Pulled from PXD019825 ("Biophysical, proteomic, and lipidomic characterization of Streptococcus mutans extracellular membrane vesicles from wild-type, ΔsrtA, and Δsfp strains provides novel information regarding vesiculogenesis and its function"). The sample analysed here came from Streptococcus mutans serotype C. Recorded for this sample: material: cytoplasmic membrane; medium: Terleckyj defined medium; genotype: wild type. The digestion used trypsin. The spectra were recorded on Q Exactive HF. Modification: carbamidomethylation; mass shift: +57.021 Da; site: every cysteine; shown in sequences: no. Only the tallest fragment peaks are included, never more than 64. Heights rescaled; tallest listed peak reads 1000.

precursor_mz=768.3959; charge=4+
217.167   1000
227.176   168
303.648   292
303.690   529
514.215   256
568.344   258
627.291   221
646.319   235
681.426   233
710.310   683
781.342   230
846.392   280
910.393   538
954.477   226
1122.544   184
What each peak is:
ion	m/z
y6	710.310
y7	781.342
y8	910.393
y10	1122.544
b2	227.176
b5	568.344
b6	681.426
y8-CH4SO	846.392
int PETGE	514.215
Top hit: LLNQVIAENLVDPETGEILVEAGTEM[Oxidation]TR [good]
Chemical formula: C131H220N34O48S
Calculated mass: 3069.5540 Da
Mass error: +0.2 ppm
Intensity explained: 53%
Bonds covered: 7 of 27
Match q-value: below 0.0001
Protein: DNA-directed RNA polymerase subunit beta (rpoB, Q8DS46)
Position in protein: 290-317
Protein's organism: Streptococcus mutans
Measured neutral mass: 3069.554 Da
Stretches of unproven order: N3-V5, A7-I18, L19-V20, G23-R28